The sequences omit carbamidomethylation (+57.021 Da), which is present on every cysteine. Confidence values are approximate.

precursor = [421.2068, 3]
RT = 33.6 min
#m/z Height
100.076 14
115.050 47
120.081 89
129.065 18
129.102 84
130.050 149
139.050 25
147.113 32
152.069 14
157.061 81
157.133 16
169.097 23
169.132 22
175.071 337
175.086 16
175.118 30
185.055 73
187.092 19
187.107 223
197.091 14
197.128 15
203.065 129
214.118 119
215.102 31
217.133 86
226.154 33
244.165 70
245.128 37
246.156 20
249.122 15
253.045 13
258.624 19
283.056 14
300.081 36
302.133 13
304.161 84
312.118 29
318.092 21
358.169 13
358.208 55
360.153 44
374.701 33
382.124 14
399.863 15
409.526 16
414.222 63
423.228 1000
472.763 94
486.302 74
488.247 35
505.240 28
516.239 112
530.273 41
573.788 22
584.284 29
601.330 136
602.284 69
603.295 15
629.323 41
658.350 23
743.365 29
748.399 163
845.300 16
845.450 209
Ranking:
#1 DSDVPFDKNPK	99%
PTMs: none
Theoretical neutral mass: 1260.5986 Da
Mass error: -0.0 ppm
Matched intensity: 74%
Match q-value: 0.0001
From protein: Globin domain-containing protein (AXG93_1112s1260, A0A176WAN9)
Precursor neutral mass: 1260.599 Da
Peak assignments:
- immonium F, 120.081
- y1-H2O, 129.102
- y1, 147.113
- int VP-CO, 169.132
- a2, 175.071
- b2-H2O, 185.055
- int DV-CO, 187.107
- int VP, 197.128
- b2, 203.065
- int DV, 215.102
- int PF-CO, 217.133
- y2-H2O, 226.154
- y2, 244.165
- int PF, 245.128
- b3-H2O, 300.081
- int SDV, 302.133
- b3, 318.092
- int DKN, 358.169
- y3, 358.208
- int PFD, 360.153
- y6(2+), 374.701
- y7-H2O(2+), 414.222
- y7(2+), 423.228
- y8(2+), 472.763
- y4, 486.302
- int PFDK, 488.247
- int FDKN, 505.240
- y9(2+), 530.273
- y10(2+), 573.788
- y5, 601.330
- y6, 748.399
- y7, 845.450

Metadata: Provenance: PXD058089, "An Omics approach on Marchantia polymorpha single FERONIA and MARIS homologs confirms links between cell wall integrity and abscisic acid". Sampled organism(s): Marchantia polymorpha. Recorded for this sample: run type: fraction series; material: thallus with rhizoids; pooled conditions: Tak-1, Tak-2, Mpfer-1, Mpmri-1; extract: strong cation exchange fractionation; fraction: SCX fraction 5. The peptides result from digestion with trypsin. MS instrument: Q Exactive Plus | fragmentation: HCD.